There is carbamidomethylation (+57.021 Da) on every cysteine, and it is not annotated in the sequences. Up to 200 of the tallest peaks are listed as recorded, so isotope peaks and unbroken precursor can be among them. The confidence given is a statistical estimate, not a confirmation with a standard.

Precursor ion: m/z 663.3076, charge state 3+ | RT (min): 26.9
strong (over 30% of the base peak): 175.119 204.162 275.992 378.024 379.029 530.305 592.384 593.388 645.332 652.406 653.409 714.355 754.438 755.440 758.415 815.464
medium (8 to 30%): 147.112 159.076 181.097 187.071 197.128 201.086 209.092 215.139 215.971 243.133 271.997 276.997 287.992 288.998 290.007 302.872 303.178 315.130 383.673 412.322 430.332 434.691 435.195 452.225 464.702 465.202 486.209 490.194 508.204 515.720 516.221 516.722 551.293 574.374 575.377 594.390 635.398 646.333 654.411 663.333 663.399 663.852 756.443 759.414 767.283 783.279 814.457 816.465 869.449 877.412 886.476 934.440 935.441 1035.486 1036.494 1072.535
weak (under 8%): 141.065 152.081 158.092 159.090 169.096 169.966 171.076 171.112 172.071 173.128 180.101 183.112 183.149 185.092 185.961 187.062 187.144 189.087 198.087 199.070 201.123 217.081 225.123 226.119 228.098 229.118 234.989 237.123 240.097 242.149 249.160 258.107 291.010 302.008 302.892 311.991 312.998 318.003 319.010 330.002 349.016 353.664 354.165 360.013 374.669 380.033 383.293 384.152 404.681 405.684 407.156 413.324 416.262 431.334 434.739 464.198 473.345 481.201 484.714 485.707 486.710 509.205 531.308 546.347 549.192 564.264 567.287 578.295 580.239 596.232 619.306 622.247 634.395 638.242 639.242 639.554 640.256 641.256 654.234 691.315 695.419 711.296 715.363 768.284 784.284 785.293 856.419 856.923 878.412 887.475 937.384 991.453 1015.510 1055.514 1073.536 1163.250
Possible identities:
#1 [-17.0265]-QPDTTGGAEITGYYVNYR	confident, 99%
Calculated monoisotopic mass: 1986.8959 Da; Bond coverage: 10 of 17; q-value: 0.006; Source protein: Myomesin-1 (Myom1, Q62234); Location: 938-955; Measured neutral mass: 1986.901 Da; Order not shown by the fragments: Q1-P2, D3-G7, E9-I10, N16-Y17
Identified fragments:
y1-NH3: 158.092
y1: 175.119
a2: 181.097
b2: 209.092
b4-H2O: 407.156
y3: 452.225
b5-H2O: 508.204
b5-H2O isotope: 509.205
y4: 551.293
b7-H2O: 622.247
b7: 640.256
b7 isotope: 641.256
b8: 711.296
y5: 714.355
y5 isotope: 715.363
y6: 877.412
y6 isotope: 878.412
y7: 934.440
y7 isotope: 935.441
y8: 1035.486
y8 isotope: 1036.494

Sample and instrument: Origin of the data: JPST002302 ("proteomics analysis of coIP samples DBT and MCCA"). Sampled organism(s): Mus musculus. Conditions of this sample: treatment: IgG control pull-down. The protein sample was treated with trypsin for digestion. The fragmentation method was HCD, and the measurements were made on Q Exactive.